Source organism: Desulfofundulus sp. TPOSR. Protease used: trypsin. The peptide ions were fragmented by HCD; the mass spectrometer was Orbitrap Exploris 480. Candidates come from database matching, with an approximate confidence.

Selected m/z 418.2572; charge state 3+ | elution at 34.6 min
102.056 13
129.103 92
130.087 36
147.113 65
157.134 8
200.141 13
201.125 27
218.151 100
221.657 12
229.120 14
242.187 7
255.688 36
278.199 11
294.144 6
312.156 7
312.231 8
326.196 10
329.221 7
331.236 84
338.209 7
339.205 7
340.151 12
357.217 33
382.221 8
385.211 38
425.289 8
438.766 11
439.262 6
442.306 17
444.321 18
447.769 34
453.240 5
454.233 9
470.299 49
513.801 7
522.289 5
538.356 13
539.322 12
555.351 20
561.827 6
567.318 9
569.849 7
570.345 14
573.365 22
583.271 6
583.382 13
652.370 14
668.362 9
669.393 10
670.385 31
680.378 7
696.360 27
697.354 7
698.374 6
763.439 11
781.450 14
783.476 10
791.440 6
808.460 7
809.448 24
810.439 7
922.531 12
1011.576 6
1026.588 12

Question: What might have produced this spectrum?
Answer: IKDILN(-nh3)ELLAK (probable, 90%)

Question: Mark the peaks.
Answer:
102.056 imm E
129.103 y1-H2O
130.087 y1-NH3
147.113 y1
200.141 y2-H2O
201.125 y2-NH3
218.151 y2
229.120 internal DI
242.187 b2
329.221 a3
331.236 y3
339.205 b3-H2O
340.151 internal LN(-nh3)E
357.217 b3
442.306 a4
444.321 y4
453.240 internal ILN(-nh3)E
470.299 b4
555.351 y5-H2O
561.827 y10-NH3²⁺
570.345 y10²⁺
573.365 y5
583.382 b5
652.370 y6-H2O
670.385 y6
781.450 a7
783.476 y7
791.440 b7-H2O
809.448 b7
922.531 b8
1011.576 y9

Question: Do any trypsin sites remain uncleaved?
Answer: Yes: after K2 (1 in all).

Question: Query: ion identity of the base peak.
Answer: That peak, m/z 218.151, is y2: the last 2 residues (AK), charge 1+.

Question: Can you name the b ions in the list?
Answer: b2, b3, b4, b5, b7 and b8.